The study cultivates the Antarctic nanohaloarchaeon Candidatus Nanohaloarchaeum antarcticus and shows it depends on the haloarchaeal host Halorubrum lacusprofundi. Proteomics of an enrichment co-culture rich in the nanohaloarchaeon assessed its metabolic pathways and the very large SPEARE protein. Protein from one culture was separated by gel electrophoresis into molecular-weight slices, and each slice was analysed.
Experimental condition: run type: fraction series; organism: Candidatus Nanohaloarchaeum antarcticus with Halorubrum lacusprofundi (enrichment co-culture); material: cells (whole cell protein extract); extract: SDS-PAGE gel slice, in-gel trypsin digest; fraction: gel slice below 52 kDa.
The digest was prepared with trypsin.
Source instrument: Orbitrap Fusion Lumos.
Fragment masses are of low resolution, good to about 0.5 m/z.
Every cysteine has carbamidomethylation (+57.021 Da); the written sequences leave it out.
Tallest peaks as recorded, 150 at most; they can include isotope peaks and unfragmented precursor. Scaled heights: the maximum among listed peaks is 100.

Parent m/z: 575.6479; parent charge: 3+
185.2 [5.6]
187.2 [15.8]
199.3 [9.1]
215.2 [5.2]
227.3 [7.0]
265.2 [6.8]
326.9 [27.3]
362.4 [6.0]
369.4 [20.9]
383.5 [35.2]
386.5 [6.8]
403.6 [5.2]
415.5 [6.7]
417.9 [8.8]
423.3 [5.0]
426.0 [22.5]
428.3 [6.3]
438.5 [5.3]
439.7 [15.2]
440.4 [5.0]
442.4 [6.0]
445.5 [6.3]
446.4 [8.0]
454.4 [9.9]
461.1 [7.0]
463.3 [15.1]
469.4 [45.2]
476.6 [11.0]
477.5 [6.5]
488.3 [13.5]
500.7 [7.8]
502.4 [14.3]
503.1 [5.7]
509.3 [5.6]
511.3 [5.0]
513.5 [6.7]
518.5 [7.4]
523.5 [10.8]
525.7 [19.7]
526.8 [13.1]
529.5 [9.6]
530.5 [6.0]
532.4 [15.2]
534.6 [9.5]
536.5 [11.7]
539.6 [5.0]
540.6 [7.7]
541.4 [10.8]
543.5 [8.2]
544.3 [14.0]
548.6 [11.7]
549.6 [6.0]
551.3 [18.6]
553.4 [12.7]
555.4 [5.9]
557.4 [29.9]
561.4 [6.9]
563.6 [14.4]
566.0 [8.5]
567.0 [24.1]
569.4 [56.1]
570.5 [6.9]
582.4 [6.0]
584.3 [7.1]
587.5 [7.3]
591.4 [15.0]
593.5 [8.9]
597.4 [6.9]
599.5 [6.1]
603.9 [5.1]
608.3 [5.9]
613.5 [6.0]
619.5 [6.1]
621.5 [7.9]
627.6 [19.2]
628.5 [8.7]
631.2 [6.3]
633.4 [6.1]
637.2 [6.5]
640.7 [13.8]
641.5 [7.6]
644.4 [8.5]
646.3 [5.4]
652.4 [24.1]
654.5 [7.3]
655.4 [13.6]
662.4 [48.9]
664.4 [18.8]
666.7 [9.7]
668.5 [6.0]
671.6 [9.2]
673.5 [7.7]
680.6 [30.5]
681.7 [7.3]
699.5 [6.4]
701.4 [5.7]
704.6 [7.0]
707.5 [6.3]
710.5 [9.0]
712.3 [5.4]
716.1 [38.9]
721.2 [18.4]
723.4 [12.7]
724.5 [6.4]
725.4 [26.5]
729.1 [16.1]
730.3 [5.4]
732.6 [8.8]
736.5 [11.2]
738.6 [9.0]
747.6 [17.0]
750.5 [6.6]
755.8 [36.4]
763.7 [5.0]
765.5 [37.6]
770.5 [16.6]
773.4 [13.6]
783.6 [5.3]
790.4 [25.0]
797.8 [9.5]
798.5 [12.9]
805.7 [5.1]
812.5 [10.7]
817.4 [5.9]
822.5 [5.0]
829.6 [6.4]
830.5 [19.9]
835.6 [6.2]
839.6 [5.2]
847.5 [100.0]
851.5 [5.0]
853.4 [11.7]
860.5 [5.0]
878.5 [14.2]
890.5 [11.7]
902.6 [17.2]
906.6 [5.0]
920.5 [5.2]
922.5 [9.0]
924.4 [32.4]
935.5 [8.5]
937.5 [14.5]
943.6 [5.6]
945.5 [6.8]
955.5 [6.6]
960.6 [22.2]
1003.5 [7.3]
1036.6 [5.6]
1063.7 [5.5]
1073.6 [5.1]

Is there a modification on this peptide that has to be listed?
No, none.

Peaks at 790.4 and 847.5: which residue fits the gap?
Gap 57.1: glycine (G), residue mass 57.0.

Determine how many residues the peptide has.
17 residues.

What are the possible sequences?
TLKGHDLIGQAQTGTGK (prob. 0.99)

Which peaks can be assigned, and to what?
463.3 (y5); 591.4 (y6); 662.4 (y7); 790.4 (y8); 847.5 (y9); 960.6 (y10); 1073.6 (y11); 755.8 (y15++); 812.5 (y16++); 215.2 (b2); 652.4 (b6); 326.9 (b6++); 765.5 (b7); 383.5 (b7++); 878.5 (b8); 439.7 (b8++); 935.5 (b9); 1063.7 (b10); 532.4 (b10++); 644.4 (y7-H2O); 523.5 (b10-H2O++); 187.2 (a2 or y2-NH3)

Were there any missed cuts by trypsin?
1 found, after K3.

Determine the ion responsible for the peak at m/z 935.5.
The peak at m/z 935.5 is b9: the first 9 residues (TLKGHDLIG), charge 1+.